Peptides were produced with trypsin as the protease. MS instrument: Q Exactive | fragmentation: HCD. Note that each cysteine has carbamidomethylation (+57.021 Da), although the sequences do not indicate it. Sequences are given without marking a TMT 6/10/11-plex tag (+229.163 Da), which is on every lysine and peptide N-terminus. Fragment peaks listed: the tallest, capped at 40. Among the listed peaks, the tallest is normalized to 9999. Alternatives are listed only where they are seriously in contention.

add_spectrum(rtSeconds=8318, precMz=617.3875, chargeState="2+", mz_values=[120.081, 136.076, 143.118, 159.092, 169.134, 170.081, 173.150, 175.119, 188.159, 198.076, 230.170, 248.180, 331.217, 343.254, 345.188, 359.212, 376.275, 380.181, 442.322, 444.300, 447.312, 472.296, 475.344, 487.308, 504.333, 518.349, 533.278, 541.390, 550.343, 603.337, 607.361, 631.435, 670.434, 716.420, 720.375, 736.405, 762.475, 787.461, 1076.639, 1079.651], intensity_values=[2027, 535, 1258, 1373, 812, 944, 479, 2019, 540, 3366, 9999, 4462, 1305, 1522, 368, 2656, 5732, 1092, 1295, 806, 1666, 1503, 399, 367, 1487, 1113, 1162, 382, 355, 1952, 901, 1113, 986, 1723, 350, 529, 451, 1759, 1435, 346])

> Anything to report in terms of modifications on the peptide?
No modification to report.

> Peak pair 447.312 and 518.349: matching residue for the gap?
The residue mass of alanine (A) is 71.037, which matches the gap of 71.037.

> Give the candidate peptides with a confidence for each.
1. EIMLAAK (99%)

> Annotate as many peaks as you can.
cleaved tag 230.170; a1 331.217; b1 359.212; y1 376.275; a2 444.300; y2 447.312; b2 472.296; y3 518.349; b3 603.337; y4 631.435; b4 716.420; y5 762.475; b5 787.461